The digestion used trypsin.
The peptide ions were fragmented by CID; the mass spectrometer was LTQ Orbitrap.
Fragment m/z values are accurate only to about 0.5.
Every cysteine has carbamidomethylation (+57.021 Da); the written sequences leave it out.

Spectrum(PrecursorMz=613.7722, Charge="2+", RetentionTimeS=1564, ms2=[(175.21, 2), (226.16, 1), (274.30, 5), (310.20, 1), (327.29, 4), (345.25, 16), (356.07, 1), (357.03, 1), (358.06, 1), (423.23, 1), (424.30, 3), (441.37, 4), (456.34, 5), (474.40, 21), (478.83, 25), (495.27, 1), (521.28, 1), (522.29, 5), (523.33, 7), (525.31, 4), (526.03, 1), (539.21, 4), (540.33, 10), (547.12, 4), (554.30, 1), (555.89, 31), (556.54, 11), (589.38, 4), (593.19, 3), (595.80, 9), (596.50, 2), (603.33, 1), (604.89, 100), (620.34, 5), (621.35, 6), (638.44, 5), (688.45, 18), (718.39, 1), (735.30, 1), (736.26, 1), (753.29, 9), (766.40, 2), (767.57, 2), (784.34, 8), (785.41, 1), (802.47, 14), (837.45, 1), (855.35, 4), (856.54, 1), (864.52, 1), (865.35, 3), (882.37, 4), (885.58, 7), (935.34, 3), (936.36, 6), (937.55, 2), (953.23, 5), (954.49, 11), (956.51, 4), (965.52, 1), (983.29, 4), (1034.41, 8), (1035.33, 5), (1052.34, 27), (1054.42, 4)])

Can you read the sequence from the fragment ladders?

Charge 2+ and m/z 613.7722 put the neutral mass of the precursor at 1225.530 Da.

y series, C-terminal end first, starting from the mass of water plus a proton (19.018):
y1 175.21: +156.19 = R
y2 274.30: +99.09 = V
y3 345.25: +70.95 = A
y4 474.40: +129.15 = E
y5 589.38: +114.98 = D
y6 688.45: +99.07 = V
y7 802.47: +114.02 = N
y9 1054.42: +251.95 = a gap that could be D + H
Remainder from the last y ion to MH+: 172.12 = a gap that could be A + T, or D + G

b series read N-terminus first; origin at a proton (1.007):
b ion 539.21: +538.20 = a gap, left open
b ion 638.44: +99.23 = V
b ion 753.29: +114.85 = D
b ion 882.37: +129.08 = E
b ion 953.23: +70.86 = A
b ion 1052.34: +99.11 = V
Between the last b ion and the whole peptide (MH+ - H2O): 156.19 = R

That gives [172.12][251.95]NVDEAVR; these steps do not settle the rest.

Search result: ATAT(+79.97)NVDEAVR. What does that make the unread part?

AT accounts for the 172.12 gap (calc. 172.085).
AT(+79.97) accounts for the 251.95 gap (calc. 252.051).
Calculated mass 1225.534 Da; observed 1225.530 Da.

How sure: highly likely, 95%
Fragment annotation:
y1: 175.21
y2: 274.30
y3: 345.25
b5-H3PO4: 441.37
y4-H2O: 456.34
y4: 474.40
y9-H3PO4^2: 478.83
b5-NH3: 522.29
b5: 539.21
b6-H3PO4: 540.33
y5: 589.38
prec-H2O^2: 604.89
b6-H2O: 620.34
b6-NH3: 621.35
b6: 638.44
y6: 688.45
b7: 753.29
y7: 802.47
b9-H3PO4: 855.35
b9-H3PO4 M+1: 856.54
b8-NH3: 865.35
b8: 882.37
y8-H3PO4: 885.58
b9-H2O: 935.34
b9-NH3: 936.36
b9-NH3 M+1: 937.55
b9: 953.23
b10-H3PO4: 954.49
y9-H3PO4: 956.51
b10-H2O: 1034.41
b10: 1052.34
y9: 1054.42